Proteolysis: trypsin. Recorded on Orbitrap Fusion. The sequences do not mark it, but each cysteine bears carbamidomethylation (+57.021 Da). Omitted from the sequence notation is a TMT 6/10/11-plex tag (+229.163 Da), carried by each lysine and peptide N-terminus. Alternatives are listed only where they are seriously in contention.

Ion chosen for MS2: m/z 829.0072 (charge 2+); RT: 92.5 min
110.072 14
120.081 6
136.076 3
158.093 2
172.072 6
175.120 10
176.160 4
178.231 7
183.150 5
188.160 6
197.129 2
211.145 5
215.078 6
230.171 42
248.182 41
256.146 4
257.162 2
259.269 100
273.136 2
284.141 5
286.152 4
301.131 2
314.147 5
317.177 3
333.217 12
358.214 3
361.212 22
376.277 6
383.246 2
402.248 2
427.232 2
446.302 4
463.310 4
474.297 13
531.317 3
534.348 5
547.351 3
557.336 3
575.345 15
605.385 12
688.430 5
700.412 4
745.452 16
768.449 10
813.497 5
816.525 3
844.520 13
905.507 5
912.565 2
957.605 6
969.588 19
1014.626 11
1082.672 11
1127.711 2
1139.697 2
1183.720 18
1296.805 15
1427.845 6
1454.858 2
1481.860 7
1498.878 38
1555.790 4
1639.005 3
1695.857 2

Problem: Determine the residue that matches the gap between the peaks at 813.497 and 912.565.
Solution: Taking the difference yields 99.068, in agreement with valine (V), residue mass 99.068.

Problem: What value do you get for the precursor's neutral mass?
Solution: Mass (neutral) 1656.000 Da, computed as (m/z − 1.00728) × 2.

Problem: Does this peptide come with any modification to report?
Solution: No, there is none to report.

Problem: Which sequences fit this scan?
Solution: MLTIGVLGLQGAVR
Chance of being right: 0.99
Could also be: n/a

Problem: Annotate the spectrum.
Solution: 230.171 cleaved tag; 361.212 b1; 969.588 y10; 1183.720 y12; 745.452 b5; 1296.805 y13; 575.345 b3; 474.297 b2; 844.520 b6; 333.217 a1; 1082.672 y11; 1014.626 b8; 175.120 y1; 957.605 b7; 813.497 y8; 688.430 b4; 446.302 a2; 700.412 y7; 557.336 b3-H2O; 816.525 a6; 547.351 a3; 1127.711 b9; 402.248 y4; 912.565 y9; 257.162 y2-NH3; 158.093 y1-NH3

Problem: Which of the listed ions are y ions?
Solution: y1, y4, y7, y8, y9, y10, y11, y12 and y13.

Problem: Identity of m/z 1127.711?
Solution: That's b9 at m/z 1127.711, in other words the first 9 residues (MLTIGVLGL), charge 1+.

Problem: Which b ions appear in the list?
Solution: b1, b2, b3, b4, b5, b6, b7, b8 and b9.

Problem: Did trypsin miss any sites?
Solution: The peptide contains none.